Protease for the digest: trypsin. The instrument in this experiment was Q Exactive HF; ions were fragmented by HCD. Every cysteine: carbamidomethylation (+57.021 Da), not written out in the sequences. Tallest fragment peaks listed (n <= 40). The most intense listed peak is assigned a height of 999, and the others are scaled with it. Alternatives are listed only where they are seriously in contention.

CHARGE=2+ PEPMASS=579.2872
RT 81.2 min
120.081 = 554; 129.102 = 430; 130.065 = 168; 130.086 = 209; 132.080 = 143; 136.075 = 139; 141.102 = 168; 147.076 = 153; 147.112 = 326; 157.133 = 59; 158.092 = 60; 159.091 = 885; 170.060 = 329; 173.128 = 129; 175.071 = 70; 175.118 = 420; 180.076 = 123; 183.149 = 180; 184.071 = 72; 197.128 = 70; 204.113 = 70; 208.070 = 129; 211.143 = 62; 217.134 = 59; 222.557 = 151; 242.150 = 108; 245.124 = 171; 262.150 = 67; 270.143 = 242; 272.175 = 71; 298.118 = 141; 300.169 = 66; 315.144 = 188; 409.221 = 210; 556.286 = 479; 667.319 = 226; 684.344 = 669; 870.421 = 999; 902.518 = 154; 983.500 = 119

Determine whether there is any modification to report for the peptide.
No.

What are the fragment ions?
175.118 y1, 262.150 y2, 409.221 y3, 556.286 y4, 684.344 y5, 870.421 y6, 983.500 y7, 175.071 b2, 158.092 y1-NH3, 245.124 y2-NH3, 667.319 y5-NH3, 270.143 b3-H2O, 147.076 a2, 272.175 int(IW-CO), 300.169 int(IW), 315.144 int(WQ), 120.081 immonium F, 159.091 immonium W

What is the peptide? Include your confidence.
SSIWQFFSR - 99%